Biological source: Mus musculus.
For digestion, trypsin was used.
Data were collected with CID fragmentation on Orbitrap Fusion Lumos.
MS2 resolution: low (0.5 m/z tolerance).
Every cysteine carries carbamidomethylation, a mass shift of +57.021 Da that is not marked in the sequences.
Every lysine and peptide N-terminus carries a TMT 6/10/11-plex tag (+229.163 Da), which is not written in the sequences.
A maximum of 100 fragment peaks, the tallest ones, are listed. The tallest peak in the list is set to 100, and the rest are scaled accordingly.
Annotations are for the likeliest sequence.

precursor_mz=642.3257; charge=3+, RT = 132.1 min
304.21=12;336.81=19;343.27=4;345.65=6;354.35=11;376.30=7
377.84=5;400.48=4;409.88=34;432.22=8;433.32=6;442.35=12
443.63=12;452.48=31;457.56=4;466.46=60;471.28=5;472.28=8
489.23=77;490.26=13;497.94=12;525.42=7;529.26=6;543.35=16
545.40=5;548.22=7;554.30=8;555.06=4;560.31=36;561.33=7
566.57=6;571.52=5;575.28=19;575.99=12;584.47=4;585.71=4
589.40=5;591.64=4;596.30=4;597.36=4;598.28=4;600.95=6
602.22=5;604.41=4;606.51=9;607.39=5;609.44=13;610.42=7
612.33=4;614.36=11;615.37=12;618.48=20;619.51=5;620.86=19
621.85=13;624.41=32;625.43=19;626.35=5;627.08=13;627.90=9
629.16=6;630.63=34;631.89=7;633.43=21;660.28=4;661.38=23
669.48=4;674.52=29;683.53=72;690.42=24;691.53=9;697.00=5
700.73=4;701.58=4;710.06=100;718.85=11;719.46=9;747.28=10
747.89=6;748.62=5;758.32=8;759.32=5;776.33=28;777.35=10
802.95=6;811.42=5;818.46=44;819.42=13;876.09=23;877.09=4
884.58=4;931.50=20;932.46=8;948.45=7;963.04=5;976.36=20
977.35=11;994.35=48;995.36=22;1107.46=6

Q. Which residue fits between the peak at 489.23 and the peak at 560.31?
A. Here the gap is 71.08, a match for alanine (A) with its residue mass of 71.04.

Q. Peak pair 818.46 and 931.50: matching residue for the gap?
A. gap=113.04; residue=leucine or isoleucine (L/I); residue mass=113.08

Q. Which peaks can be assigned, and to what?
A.
y2 +ER: 304.21
y3 +Q: 432.22
y4 +G: 489.23
y5 +A: 560.31
y6 +T: 661.38
y7 +D: 776.33
y8 +W[Dioxidation]: 994.35
y8²⁺: 497.94
y9 +I: 1107.46
y9²⁺: 554.30
y10²⁺ +Q: 618.48
b1 +L: 343.27
b2 +V: 442.35
b3 +T: 543.35
b4 +M[Oxidation]: 690.42
b5 +Q: 818.46
b5²⁺: 409.88
b6 +I: 931.50
b6²⁺: 466.46
b7²⁺ +W[Dioxidation]: 575.28
b9²⁺ +DT: 683.53
b10²⁺ +A: 718.85
b11²⁺ +G: 747.28
b12²⁺ +Q: 811.42
b13²⁺ +E: 876.09
y7-H2O: 758.32
y8-H2O: 976.36
y10-H2O²⁺: 609.44
b9-H2O²⁺: 674.52
b10-H2O²⁺: 710.06
y4 isotope: 490.26
y5 isotope: 561.33
b4 isotope: 691.53
y7 isotope: 777.35
b5 isotope: 819.42
b6 isotope: 932.46
y8-H2O isotope: 977.35
y8 isotope: 995.36

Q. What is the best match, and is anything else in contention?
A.
#1 LVTM[Oxidation]QIW[Dioxidation]DTAGQER: 90%